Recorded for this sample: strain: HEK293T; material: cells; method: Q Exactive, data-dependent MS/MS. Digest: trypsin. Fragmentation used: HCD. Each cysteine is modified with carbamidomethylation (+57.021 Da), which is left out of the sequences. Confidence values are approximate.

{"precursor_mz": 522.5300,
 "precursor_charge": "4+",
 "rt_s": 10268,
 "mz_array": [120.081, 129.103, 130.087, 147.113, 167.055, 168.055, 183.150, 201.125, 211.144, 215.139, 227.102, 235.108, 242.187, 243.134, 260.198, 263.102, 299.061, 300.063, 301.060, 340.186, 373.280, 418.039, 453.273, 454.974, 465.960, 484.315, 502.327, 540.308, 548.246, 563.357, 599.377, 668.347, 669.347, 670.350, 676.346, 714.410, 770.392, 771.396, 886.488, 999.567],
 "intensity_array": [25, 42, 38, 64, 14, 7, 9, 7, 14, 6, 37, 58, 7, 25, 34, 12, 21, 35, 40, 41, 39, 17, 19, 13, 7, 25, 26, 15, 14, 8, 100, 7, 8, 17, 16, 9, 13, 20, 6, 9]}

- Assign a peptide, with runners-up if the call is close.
  DFERKPLLEMNDPELLK
Conf.: 99%

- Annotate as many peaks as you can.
  y1 = 147.113; y2 = 260.198; y3 = 373.280; y4 = 502.327; y5 = 599.377; y6 = 714.410; b2 = 263.102; b4 = 548.246; b5 = 676.346; b7 = 886.488; b8 = 999.567; y1-18 = 129.103; y1-17 = 130.087; y2-18 = 242.187; y4-18 = 484.315; a2 = 235.108; internal PL-28 = 183.150; internal PL = 211.144; internal LE-28 = 215.139; internal PE = 227.102; internal LE = 243.134; internal PEL = 340.186; internal PLLE = 453.273; imm. F = 120.081

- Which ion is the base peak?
  The peak at m/z 599.377 is assigned to y5, which represents the last 5 residues (PELLK), charge 1+.

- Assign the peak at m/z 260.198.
  For m/z 260.198, the assignment is y2: the last 2 residues (LK), charge 1+.